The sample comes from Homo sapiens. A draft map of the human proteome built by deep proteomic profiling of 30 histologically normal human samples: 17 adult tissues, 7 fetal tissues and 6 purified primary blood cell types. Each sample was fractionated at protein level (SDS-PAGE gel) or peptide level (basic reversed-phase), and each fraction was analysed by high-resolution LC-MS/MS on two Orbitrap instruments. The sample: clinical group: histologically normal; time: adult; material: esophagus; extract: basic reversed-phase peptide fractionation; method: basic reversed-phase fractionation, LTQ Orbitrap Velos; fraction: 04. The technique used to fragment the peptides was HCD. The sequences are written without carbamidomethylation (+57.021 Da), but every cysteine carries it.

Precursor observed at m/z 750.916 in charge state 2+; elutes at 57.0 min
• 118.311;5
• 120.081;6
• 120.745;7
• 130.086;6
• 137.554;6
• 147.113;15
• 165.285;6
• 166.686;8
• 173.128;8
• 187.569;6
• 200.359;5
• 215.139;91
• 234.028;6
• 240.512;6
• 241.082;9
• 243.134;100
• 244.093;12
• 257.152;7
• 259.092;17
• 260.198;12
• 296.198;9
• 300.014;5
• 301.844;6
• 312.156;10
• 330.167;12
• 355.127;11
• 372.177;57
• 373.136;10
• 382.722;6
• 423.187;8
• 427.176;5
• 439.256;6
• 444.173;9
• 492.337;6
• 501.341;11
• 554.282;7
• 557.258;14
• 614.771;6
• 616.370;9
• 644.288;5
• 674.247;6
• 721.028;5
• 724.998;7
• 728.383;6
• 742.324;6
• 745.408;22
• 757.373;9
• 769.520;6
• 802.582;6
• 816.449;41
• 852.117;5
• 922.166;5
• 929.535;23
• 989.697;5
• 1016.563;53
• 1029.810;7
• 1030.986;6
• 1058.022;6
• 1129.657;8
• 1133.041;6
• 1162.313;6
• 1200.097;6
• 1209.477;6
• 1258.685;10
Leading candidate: LEELSLAEN[+0.9840]QLLK
Chance of being right: 90%
Not ruled out: LEELSLAENQ[+0.9840]LLK [5%]
The fragments leave the site open.
Modifications: deamidation on N9
Elemental formula: C66H113N15O24
Monoisotopic mass: 1499.8083 Da
Taxon: Homo sapiens
Order taken from the database: L1-E2, Q10-L11
Interpreted peaks, assuming the first:
ion	m/z
b2	243.134
a2	215.139
b3	372.177
y9	1016.563
y7	816.449
y8	929.535
y6	745.408
int(EE)	259.092
y1	147.113
int(ELS)	330.167
int(N[+0.9840]Q)	244.093
y2	260.198
y4	501.341
int(EN[+0.9840]Q-H2O)	355.127
y11	1258.685
int(EN[+0.9840]Q)	373.136
int(ELS-H2O)	312.156
int(EE-H2O)	241.082
int(AEN[+0.9840]Q)	444.173
y5	616.370
y10	1129.657
b5-H2O	554.282
y1-NH3	130.086
y6-NH3	728.383